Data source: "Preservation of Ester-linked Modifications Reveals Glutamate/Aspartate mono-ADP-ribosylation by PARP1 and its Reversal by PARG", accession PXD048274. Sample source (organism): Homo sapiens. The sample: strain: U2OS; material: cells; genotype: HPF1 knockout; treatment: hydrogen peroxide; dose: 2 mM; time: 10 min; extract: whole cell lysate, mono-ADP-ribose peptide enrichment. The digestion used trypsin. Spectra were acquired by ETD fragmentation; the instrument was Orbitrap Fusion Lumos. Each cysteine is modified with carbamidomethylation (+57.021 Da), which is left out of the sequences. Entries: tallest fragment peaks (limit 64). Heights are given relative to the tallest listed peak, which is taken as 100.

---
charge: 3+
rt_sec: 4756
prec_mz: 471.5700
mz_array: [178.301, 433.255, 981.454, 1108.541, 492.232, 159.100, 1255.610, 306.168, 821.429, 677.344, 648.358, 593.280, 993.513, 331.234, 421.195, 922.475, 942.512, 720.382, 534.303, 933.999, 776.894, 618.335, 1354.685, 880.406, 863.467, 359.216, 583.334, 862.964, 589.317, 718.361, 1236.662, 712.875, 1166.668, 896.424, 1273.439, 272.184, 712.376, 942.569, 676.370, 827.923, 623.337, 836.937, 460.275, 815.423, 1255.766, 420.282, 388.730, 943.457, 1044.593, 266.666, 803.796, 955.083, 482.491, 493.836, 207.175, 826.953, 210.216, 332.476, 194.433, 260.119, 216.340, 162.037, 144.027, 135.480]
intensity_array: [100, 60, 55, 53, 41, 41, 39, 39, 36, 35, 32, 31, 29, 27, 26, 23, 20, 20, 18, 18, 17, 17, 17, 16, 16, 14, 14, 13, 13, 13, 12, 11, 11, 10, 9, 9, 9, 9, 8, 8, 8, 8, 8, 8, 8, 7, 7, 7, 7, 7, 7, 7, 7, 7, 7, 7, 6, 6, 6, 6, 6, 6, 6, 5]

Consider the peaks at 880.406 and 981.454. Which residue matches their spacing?
The interval measures 101.048 and matches threonine (T), residue mass 101.048.

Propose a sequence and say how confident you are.
- TWKTWTTADFR: very strong, 99%

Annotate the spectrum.
896.42 y(7), 159.10 z(1), 306.17 z(2), 421.20 z(3), 492.23 z(4), 593.28 z(5), 880.41 z(7), 981.45 z(8), 433.26 c(3), 534.30 c(4), 720.38 c(5), 821.43 c(6), 922.48 c(7), 993.51 c(8), 1108.54 c(9), 1255.61 c(10)

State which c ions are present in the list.
c3, c4, c5, c6, c7, c8, c9 and c10.

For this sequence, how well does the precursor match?
Computed m/z 471.5701, giving -0.2 ppm error.

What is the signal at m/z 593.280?
Ion z(5) is the peak at m/z 593.280: the last 5 residues (TADFR), charge 1+.